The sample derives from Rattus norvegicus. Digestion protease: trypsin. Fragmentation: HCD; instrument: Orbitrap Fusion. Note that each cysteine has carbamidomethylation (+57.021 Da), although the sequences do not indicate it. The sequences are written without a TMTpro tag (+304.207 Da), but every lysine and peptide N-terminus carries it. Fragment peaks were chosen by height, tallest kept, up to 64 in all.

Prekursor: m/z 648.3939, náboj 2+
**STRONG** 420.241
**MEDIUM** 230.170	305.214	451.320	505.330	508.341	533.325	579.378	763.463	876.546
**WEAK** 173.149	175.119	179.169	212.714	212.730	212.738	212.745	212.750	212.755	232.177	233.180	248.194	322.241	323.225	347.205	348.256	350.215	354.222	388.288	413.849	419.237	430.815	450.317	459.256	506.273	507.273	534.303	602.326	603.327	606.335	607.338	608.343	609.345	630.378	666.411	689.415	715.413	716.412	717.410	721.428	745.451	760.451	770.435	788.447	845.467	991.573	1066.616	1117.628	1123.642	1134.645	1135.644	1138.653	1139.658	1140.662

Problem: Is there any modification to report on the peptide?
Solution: No, none.

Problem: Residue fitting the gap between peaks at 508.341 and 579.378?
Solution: Between the peaks lies a gap of 71.037, matching alanine (A), for which the residue mass is 71.037.

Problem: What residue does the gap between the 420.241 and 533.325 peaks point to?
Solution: The difference is 113.084, which corresponds to leucine or isoleucine (L/I), residue mass 113.084.

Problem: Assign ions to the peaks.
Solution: y1+ +K 451.320; y2+ +G 508.341; y3+ +A 579.378; y4+ +S 666.411; y5+ +P 763.463; y6+ +L 876.546; b1+ +D 420.241; b2+ +L 533.325; b3+ +P 630.378; b4+ +S 717.410; b5+ +A 788.447; b6+ +G 845.467; y5-H2O+ 745.451; b5-H2O+ 770.435; a2+ 505.330; a4+ 689.415; a5+ 760.451; whole tag 305.214

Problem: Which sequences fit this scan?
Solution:
  DLPSAGK 0.99

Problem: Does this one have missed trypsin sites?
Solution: None were missed.